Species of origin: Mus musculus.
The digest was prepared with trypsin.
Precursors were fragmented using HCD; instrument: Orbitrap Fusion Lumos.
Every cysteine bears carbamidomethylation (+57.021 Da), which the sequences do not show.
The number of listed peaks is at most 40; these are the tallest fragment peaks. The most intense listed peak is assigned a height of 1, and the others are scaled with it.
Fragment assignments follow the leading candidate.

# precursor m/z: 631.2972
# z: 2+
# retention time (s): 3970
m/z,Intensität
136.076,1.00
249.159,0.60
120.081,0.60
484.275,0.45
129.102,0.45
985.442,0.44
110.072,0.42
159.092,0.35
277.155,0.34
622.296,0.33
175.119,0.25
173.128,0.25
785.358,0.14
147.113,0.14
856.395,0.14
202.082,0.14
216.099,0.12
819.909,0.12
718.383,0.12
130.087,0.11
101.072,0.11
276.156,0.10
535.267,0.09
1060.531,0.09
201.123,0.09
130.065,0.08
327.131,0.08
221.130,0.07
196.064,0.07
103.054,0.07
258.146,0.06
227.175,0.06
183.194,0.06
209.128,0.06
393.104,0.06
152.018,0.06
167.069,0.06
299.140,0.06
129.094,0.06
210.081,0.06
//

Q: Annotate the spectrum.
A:
175.119	y1
535.267	y4
622.296	y5
785.358	y6
856.395	y7
985.442	y8
277.155	b2
249.159	a2
173.128	internal SI-CO
201.123	internal SI
136.076	Y immonium

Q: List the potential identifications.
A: LYEAYSSICR
Certainty: secure, 99%

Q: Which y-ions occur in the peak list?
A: y1, y4, y5, y6, y7 and y8.

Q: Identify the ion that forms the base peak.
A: The ion observed at m/z 136.076 is Y immonium. It represents the immonium ion of tyrosine.

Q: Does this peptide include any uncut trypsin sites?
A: None.